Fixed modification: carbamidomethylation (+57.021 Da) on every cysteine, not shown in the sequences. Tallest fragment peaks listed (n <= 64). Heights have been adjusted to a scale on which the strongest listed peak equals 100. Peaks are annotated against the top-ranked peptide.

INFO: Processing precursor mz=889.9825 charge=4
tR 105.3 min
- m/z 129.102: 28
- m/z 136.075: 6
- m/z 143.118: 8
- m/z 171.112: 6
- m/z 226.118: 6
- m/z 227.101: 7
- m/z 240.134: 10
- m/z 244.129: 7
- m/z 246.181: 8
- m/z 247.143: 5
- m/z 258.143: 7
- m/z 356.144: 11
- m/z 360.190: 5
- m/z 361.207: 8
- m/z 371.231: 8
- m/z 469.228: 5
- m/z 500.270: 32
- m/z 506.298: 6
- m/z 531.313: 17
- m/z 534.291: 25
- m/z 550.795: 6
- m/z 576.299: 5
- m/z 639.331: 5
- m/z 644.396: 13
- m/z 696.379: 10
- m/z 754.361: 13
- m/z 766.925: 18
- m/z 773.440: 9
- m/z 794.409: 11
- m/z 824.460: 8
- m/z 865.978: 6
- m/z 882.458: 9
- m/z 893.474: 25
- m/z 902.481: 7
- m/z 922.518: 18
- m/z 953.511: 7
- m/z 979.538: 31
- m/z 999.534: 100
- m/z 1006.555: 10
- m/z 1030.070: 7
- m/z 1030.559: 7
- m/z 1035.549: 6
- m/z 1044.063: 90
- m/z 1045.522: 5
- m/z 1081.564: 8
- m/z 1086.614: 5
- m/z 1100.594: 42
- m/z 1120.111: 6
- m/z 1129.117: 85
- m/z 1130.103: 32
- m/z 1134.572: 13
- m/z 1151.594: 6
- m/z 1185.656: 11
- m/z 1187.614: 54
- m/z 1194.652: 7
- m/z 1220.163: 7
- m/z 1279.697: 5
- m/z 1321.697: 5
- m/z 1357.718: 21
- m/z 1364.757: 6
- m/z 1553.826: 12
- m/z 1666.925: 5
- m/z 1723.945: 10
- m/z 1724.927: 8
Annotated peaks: 246.181: y2 +KV; 361.207: y3 +D; 531.313: y5 +GL; 644.396: y6 +L; 773.440: y7 +E; 902.481: y8 +E; 999.534: y9 +P; 500.270: y9^2; 550.795: y10^2 +T; 1187.614: y11 +S; 1357.718: y13 +GI; 258.143: b2 +KE; 371.231: b3 +I; 534.291: b4 +Y; 794.409: b6 +PY; 893.474: b7 +V; 1006.555: b8 +I; 766.925: b12^2; 865.978: b14^2 +PT; 922.518: b15^2 +L; 979.538: b16^2 +N; 1044.063: b17^2 +E; 696.379: b17^3; 1129.117: b19^2 +LG; 1185.656: b20^2 +I; 1279.697: b22^2 +ST; 240.134: b2-H2O; 1035.549: b17-NH3^2; 1120.111: b19-H2O^2; 1220.163: b21-H2O^2; 506.298: a4; 143.118: int LG-CO; 171.112: int LG; 227.101: int PE; 244.129: int DK; 356.144: int PEE; 360.190: int PYV; 469.228: int PEEL; 639.331: int PEELGL; 136.075: Y immonium
Top hit: KEIYPYVIQELRPTLNELGISTPEELGLDKV
Assignment confidence: very high, 99%
Other candidates: none
Chemical formula: C162H262N38O51; Calculated monoisotopic mass: 3555.9076 Da; Mass error: -1.9 ppm; Matched intensity: 74%; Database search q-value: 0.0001; Protein: Cytochrome c oxidase subunit 5A, mitochondrial (COX5A, P20674); Position in protein: 120-150; Organism: Homo sapiens; Measured neutral mass: 3555.901 Da

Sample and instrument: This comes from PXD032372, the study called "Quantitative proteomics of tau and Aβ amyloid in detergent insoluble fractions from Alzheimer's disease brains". Organism(s): Homo sapiens. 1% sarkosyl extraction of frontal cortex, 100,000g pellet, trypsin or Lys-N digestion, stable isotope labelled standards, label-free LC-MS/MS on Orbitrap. The proteins had been digested by Lys-N. Spectra were recorded on Orbitrap Eclipse using HCD fragmentation.